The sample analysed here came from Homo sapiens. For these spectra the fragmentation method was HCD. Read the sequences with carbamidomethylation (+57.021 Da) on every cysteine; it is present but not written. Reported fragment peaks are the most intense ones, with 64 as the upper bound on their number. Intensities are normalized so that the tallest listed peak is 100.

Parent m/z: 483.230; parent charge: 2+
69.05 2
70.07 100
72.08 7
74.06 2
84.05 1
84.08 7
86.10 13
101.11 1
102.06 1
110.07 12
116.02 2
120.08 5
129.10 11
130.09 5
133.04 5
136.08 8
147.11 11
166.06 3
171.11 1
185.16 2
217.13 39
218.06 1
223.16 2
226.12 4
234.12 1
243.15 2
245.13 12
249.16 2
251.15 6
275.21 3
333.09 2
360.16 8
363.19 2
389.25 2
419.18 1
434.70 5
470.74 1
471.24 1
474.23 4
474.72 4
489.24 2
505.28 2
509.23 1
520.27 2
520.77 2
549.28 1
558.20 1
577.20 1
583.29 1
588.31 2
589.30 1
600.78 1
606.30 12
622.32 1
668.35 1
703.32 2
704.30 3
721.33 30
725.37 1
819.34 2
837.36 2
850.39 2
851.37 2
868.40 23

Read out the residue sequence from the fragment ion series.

The precursor sits at m/z 483.230 with charge 2+, so the neutral mass is 964.445 Da.

Series: y; read from: C-terminus; start: water plus a proton (19.018):
y1 147.11: +128.09 = K
y2 275.21: +128.10 = K
y3 389.25: +114.04 = N
y4 549.28: +160.03 = C(+57.02)
y5 606.30: +57.02 = G
y6 721.33: +115.03 = D
y7 868.40: +147.07 = F
From: last y ion; to: whole peptide (MH+); difference: 97.05 = P

b ions, from the N-terminus, starting at a proton (1.007):
b2 245.13: +244.12 = a gap (could be F + P, or L/I + M, in either order)
b3 360.16: +115.03 = D
b5 577.20: +217.04 = a gap (could be C(+57.02) + G, in either order)
b7 819.34: +242.14 = a gap (could be E + L/I, or K + N, in either order)
From the final b ion to the whole peptide (MH+ minus water): 128.10 = K

With a calculated mass of 964.444 Da, PFDGCNKK is the matched peptide.

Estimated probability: 0.99
What each peak is: imm P 70.07, imm K-NH3 84.08, imm K 101.11, imm F 120.08, y1-H2O 129.10, y1-NH3 130.09, imm C(cam) 133.04, y1 147.11, a2 217.13, internal GC 218.06, internal NK 243.15, b2 245.13, y2 275.21, internal DGC 333.09, b3 360.16, y3 389.25, y7++ 434.70, precursor-H2O++ 474.23, precursor-NH3++ 474.72, y4 549.28, b5 577.20, y5 606.30, y6-H2O 703.32, y6-NH3 704.30, y6 721.33, b7 819.34, y7-H2O 850.39, y7-NH3 851.37, y7 868.40